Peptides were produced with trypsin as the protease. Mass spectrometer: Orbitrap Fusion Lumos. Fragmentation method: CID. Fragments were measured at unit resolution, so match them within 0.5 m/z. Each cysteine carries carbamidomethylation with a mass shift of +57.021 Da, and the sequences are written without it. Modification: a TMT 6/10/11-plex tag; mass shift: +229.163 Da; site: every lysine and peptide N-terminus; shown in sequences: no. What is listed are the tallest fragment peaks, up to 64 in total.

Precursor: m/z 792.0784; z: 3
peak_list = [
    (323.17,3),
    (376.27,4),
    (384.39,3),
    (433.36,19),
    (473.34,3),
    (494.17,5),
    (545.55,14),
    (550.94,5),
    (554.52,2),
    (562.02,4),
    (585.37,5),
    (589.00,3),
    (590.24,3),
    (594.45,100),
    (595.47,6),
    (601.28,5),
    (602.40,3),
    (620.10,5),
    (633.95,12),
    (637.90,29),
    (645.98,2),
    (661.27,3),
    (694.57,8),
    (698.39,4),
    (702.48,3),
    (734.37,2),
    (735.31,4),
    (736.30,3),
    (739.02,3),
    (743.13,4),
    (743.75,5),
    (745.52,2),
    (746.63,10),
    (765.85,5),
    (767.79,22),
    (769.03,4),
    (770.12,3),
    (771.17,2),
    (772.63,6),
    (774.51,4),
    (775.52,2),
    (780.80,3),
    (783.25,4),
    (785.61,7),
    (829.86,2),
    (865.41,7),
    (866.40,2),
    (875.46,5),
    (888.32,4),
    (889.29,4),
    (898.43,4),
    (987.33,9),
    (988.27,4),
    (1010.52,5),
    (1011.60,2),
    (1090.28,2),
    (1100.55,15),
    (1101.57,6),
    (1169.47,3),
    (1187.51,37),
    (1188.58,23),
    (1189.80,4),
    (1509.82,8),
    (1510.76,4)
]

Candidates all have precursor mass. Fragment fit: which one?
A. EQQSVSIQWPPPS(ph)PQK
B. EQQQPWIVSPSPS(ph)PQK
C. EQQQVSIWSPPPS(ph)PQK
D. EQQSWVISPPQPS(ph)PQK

Best fit: D
A count of matched b and y ions gives 9 for A, 8 for B, 7 for C and 17 for D.

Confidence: 0.95
What each peak is: 376.27 y(1), 601.28 y(3), 865.41 y(5), 433.36 y(5) 2+, 637.90 y(9) 2+, 743.75 y(11) 2+, 888.32 b(5), 987.33 b(6), 1100.55 b(7), 1509.82 b(11), 589.00 y(9)-H3PO4 2+, 633.95 b(9)-H2O 2+, 746.63 b(11)-H2O 2+, 545.55 y(8)-H3PO4 2+ or y(7) 2+, 594.45 y(8) 2+ or b(8) 2+, 1187.51 y(8) or b(8), 866.40 y(5) isotope, 988.27 b(6) isotope, 1101.57 b(7) isotope, 1510.76 b(11) isotope